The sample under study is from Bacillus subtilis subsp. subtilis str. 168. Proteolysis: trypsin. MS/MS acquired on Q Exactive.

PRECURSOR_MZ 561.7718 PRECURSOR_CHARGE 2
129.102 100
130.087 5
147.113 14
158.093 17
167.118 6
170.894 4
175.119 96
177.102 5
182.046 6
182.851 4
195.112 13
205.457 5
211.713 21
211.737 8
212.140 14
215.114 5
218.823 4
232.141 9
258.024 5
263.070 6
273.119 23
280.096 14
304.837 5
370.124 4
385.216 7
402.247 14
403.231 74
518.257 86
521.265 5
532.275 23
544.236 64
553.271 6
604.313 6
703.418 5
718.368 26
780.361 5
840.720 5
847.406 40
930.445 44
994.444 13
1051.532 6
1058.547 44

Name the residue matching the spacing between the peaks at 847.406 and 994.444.
The step is 147.038; methionine (M) with oxidation has residue mass 147.035 and matches it.

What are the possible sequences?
{"KM[+15.9949]ENAMGLGR": "99%"}

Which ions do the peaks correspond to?
y1 at 175.119, y9-CH4SO at 930.445, y8 at 847.406, y7 at 718.368, y1-NH3 at 158.093, b2-CH4SO at 212.140, y4 at 402.247, y9 at 994.444, y2 at 232.141, y4-NH3 at 385.216, y2-NH3 at 215.114

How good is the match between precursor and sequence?
Calculated m/z: 561.7734; error: -2.8 ppm.

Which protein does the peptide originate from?
Tryptophan--tRNA ligase (trpS, P21656), residues 318 to 327.

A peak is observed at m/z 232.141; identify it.
m/z 232.141 is y2: the last 2 residues (GR), charge 1+.

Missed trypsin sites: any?
Uncut after K1; total 1.